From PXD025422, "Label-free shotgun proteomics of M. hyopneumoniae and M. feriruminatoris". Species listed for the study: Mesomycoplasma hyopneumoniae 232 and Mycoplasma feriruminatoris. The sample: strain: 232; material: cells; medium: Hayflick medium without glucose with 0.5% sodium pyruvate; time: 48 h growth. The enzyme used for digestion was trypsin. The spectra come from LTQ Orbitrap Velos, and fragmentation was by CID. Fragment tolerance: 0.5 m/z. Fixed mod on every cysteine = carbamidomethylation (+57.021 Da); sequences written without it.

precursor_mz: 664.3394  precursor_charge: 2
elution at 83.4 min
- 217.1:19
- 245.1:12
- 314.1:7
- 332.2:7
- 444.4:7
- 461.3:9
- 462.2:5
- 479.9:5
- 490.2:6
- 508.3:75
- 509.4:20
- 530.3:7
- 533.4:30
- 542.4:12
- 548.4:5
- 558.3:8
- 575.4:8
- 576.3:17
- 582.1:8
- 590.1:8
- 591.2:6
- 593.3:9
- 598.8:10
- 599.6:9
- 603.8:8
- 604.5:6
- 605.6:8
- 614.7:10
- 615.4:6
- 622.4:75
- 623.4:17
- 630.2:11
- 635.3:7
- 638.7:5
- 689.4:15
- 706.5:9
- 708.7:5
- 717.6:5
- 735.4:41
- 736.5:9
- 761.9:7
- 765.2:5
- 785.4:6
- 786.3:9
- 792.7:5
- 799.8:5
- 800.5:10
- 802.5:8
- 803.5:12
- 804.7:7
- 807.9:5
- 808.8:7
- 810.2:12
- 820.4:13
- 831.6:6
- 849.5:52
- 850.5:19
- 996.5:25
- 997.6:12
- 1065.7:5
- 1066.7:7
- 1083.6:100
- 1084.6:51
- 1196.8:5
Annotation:
y4	508.3
y5 +N	622.4
y6 +L	735.4
y7 +N	849.5
y8 +F	996.5
y9 +S	1083.6
y9 2+	542.4
y10 +L	1196.8
y10 2+	598.8
b2 +ML	245.1
b3 +S	332.2
b5 +FN	593.3
b6 +L	706.5
b7 +N	820.4
y5-H2O	604.5
y6-H2O	717.6
y9-H2O	1065.7
y9-H2O 2+	533.4
b3-H2O	314.1
b4-H2O	461.3
b5-H2O	575.4
b5-NH3	576.3
b6-NH3	689.4
b7-H2O	802.5
b7-NH3	803.5
a2	217.1
y4 M+1	509.4
y5 M+1	623.4
y6 M+1	736.5
y7 M+1	850.5
y8 M+1	997.6
y9 M+1	1084.6
Possible sequences:
  MLSFNLNPYTK (confidence 99%)
PTMs: none; Error: +0.0 ppm; Bonds covered: 7 of 10; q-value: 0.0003; Protein match: DUF31 domain-containing protein (mhp650, Q5ZZQ7); Protein's organism: Mesomycoplasma hyopneumoniae; Order not fixed by the main ion series: P8-K11